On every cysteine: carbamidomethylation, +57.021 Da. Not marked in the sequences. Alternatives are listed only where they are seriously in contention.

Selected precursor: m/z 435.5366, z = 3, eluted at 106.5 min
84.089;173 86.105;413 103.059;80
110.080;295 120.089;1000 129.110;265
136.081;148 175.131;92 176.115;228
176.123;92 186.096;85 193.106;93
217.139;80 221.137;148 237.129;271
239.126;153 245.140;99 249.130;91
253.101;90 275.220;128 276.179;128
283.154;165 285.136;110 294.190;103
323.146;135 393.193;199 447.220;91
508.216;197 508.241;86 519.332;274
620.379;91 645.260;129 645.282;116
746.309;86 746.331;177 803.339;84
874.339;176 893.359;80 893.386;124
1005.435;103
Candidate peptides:
- FTYFTHDMSR (confidence 90%)
PTMs: none
Chemical formula: C59H81N15O17S
Theoretical neutral mass: 1303.5656 Da
Share of listed intensity explained: 14%
Cleavages seen: 5 of 9
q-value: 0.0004
Peaks accounted for:
393.193 → y_3
508.216 → y_4
746.331 → y_6
323.146 → y_5^2
893.386 → y_7
645.282 → y_5

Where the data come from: Recorded for this sample: organism: Helicobacter pylori. The sample was digested using trypsin.